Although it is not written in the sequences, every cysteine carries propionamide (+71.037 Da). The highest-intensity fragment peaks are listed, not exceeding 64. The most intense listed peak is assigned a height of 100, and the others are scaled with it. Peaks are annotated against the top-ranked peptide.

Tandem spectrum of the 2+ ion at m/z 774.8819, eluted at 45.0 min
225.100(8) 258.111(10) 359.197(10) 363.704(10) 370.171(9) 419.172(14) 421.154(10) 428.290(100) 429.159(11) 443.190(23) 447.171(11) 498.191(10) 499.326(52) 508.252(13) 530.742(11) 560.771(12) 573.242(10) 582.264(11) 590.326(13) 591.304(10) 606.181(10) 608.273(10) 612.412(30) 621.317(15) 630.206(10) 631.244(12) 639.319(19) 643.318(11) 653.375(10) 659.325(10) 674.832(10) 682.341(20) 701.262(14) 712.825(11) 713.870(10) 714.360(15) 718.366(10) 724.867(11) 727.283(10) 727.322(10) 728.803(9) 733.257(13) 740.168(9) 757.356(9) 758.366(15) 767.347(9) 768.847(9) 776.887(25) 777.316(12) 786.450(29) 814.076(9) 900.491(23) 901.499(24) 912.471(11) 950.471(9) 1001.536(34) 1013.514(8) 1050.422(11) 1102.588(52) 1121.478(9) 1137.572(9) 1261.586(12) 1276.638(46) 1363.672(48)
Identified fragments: 428.290 -> y4 | 499.326 -> y5 +A | 612.412 -> y6 +L | 786.450 -> y7 +C | 900.491 -> y8 +N | 1001.536 -> y9 +T | 1102.588 -> y10 +T | 1276.638 -> y11 +C | 1363.672 -> y12 +S | 682.341 -> y12 2+ | 447.171 -> b4 | 1050.422 -> b9 | 1121.478 -> b10 +A | 429.159 -> b4-H2O | 631.244 -> b6-H2O | 419.172 -> a4 | 901.499 -> y8 isotope
Possible sequences:
1) NASCTTNCLAPLAK	confident
Mods: only the fixed ones | Molecular formula: C63H109N19O22S2 | Theoretical neutral mass: 1547.7436 Da | Mass error: +3.6 ppm | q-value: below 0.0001 | Peptide ends: one end was not made by the enzyme

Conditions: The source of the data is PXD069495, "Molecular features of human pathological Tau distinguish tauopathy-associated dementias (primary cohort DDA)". The sample originates from Homo sapiens. Sample conditions: material: cerebral cortex; clinical group: Alzheimer disease; extract: sarkosyl-insoluble fraction. The digestion used trypsin. Source instrument: timsTOF Pro.